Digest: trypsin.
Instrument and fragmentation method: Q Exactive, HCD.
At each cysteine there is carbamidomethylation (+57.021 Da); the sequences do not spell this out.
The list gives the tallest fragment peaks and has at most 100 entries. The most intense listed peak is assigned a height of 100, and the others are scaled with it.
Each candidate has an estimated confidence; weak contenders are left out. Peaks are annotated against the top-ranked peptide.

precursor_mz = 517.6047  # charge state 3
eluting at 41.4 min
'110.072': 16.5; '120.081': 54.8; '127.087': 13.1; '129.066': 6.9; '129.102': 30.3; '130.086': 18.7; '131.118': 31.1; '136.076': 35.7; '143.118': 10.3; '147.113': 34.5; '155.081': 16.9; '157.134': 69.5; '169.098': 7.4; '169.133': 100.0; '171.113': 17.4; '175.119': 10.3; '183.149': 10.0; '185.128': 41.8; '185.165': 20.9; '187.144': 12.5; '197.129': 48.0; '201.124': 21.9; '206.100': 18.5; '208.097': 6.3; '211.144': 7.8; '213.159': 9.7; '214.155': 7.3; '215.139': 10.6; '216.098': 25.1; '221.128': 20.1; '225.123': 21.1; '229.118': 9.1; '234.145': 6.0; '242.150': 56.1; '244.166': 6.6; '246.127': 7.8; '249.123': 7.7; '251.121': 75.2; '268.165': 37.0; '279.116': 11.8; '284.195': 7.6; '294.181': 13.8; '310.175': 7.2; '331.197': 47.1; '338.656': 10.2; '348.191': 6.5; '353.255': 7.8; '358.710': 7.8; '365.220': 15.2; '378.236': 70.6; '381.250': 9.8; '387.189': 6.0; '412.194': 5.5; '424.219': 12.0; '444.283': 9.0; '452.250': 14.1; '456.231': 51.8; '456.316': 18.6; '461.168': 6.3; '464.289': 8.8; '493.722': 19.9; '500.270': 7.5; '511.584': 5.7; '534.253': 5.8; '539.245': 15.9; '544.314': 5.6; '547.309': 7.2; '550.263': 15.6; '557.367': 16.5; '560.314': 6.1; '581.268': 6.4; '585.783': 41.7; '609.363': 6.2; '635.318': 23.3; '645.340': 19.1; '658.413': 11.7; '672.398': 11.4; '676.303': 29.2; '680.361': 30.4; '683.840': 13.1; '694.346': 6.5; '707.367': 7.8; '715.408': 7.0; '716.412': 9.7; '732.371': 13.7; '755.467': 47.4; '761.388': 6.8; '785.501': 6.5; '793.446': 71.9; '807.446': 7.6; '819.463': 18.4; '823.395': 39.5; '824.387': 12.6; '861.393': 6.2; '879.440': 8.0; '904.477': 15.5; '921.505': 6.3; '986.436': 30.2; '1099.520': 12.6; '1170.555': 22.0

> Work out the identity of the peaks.
110.072 -> imm H; 120.081 -> imm F; 129.102 -> y1-H2O; 130.086 -> y1-NH3; 136.076 -> imm Y; 147.113 -> y1; 157.134 -> a2; 185.128 -> b2; 268.165 -> APV internal; 284.195 -> VAL internal; 310.175 -> y2; 338.656 -> y5^2; 348.191 -> ALY internal; 353.255 -> a4; 381.250 -> b4; 412.194 -> y6^2; 424.219 -> y3; 456.231 -> y11^3; 493.722 -> y7^2; 539.245 -> y4; 544.314 -> PVALY internal; 550.263 -> y8^2; 585.783 -> y9^2; 635.318 -> y10^2; 676.303 -> y5; 683.840 -> y11^2; 986.436 -> y7; 1099.520 -> y8; 1170.555 -> y9

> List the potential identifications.
IAPVALYFHDNYK
ID confidence: high, 99%